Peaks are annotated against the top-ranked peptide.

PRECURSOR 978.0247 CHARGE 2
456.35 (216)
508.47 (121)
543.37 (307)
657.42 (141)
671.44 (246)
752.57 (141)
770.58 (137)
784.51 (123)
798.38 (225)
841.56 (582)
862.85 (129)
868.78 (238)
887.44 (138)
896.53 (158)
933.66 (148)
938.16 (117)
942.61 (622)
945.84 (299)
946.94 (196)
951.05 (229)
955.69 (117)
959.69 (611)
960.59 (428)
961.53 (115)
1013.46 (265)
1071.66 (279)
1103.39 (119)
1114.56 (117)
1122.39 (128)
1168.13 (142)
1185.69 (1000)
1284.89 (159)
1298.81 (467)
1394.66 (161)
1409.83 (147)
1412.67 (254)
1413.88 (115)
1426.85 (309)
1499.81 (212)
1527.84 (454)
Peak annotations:
* 456.35 = y4
* 543.37 = y5 +S
* 671.44 = y6 +Q
* 784.51 = y7 +L
* 841.56 = y8 +G
* 942.61 = y9 +T
* 1071.66 = y10 +E
* 1185.69 = y11 +N
* 1298.81 = y12 +L
* 1426.85 = y13 +Q
* 1527.84 = y14 +T
* 657.42 = b6
* 770.58 = b7 +L
* 1013.46 = b9 +NE
* 1114.56 = b10 +T
* 1412.67 = b13 +GLQ
* 1499.81 = b14 +S
* 1409.83 = y13-NH3
* 752.57 = b7-H2O
* 1394.66 = b13-H2O
Leading candidate: VNDVTQLNETGLQSPIVK
Confidence: firm, 99%
Calculated monoisotopic mass: 1954.0371 Da
Precursor mass error: -1.2 ppm
Share of listed intensity explained: 61%
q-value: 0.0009

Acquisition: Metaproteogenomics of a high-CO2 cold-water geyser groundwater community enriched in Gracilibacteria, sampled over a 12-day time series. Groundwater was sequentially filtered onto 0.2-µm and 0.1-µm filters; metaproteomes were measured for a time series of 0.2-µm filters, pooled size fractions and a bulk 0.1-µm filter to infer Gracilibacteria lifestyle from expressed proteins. Filter protein extraction (SDS, sonication, TCA precipitation), SDS-PAGE with ten gel slices per lane, in-gel trypsin digestion; C18 nanoLC (82 min gradient) on LTQ Orbitrap Elite, CID top 20 DDA. Sample conditions: organism: groundwater microbial community; material: filtered groundwater biomass; setting: high-CO2 cold-water geyser groundwater; extract: SDS protein extract, in-gel tryptic digest. Cleaved with trypsin. Fragmentation by CID; spectra measured on LTQ Orbitrap Elite. Fragments were measured at unit resolution, so match them within 0.5 m/z.